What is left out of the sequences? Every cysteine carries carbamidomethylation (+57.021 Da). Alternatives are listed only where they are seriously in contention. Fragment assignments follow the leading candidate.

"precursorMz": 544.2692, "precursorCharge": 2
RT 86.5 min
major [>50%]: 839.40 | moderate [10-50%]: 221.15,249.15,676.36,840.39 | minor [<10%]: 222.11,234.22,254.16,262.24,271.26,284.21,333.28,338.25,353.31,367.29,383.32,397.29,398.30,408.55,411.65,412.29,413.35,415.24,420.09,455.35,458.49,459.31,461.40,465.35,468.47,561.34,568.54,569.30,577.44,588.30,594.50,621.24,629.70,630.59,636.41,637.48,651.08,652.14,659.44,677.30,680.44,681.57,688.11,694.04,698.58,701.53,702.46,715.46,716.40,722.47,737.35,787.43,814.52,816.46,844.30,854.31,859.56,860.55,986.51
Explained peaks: 234.22 [y2 +SK]; 333.28 [y3 +V]; 561.34 [y5 +EV]; 676.36 [y6 +D]; 839.40 [y7 +Y]; 249.15 [b2 +TF]; 412.29 [b3 +Y]; 854.31 [b7]; 221.15 [a2]; 677.30 [y6 13C]; 840.39 [y7 13C]
Proposed peptides:
- TFYDEVVSK, probability 0.99
Cleavages seen: 5 of 8; Neutral mass: 1086.524 Da; Order not fixed by the main ion series: T1-F2, E5-V6, S8-K9

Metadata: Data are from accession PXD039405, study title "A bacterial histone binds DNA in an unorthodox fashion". Sample details: organism: Bdellovibrio bacteriovorus; material: cells; extract: sucrose gradient top fraction (soluble cytosolic proteins); method: LTQ Orbitrap Velos, CID, 120 min stepped gradient. Cleavage enzyme: trypsin. Ions fragmented via CID. Fragment masses are of low resolution, good to about 0.5 m/z.